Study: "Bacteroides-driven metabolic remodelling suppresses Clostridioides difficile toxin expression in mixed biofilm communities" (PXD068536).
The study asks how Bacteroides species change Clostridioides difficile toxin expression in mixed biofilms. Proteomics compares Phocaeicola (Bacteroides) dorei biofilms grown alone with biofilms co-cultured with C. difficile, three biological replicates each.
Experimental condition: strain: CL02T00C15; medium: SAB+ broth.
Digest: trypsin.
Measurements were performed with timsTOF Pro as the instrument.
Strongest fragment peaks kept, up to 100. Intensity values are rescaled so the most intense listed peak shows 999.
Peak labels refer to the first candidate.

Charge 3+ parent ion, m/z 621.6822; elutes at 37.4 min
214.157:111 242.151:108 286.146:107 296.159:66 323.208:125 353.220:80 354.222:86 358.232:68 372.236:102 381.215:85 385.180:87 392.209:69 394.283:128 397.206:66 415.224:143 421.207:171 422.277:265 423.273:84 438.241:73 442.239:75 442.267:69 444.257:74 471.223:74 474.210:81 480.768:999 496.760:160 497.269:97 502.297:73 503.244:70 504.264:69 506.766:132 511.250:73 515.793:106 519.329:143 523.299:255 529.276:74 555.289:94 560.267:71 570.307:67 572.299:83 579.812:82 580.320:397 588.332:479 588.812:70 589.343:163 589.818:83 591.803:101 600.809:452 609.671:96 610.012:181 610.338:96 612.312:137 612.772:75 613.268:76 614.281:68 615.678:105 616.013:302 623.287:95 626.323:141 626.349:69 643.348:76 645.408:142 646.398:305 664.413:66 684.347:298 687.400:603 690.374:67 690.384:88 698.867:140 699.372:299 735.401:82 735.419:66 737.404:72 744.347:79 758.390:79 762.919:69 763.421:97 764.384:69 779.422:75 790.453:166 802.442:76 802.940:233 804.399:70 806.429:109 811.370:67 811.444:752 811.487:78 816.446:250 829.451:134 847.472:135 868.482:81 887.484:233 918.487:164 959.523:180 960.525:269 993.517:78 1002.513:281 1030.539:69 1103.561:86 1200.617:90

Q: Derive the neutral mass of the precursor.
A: 1862.025 Da, which is the difference m/z − 1.00728 multiplied by 3.

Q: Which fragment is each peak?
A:
214.157 a2
242.151 b2
323.208 b6-18^2
422.277 internal PKPV
442.267 y4-17
519.329 internal PKPVP
579.812 b11-18^2
588.332 y5
588.812 b11^2
591.803 y11-18^2
600.809 y11^2
615.678 p-18^3
616.013 p-17^3
645.408 b6-18
646.398 b6-17
687.400 y6
698.867 y13^2
758.390 b14-17^2
762.919 y14^2
763.421 y14^2 M+1
802.442 y15-18^2
802.940 y15-17^2
811.444 y15^2
816.446 y7
887.484 y8
959.523 b9-17
1002.513 y9
1103.561 y10
1200.617 y11

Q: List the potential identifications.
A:
1. QIPKPVPTDAEVEQAIK (very strong)

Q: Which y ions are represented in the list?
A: y5, y6, y7, y8, y9, y10, y11, y13, y14 and y15.

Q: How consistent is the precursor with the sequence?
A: The calculated m/z is 621.6789, so the error is +5.3 ppm.

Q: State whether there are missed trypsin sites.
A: It has none.

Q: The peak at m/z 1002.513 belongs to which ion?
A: The peak at m/z 1002.513 comes from y9, that is, the last 9 residues (DAEVEQAIK), charge 1+.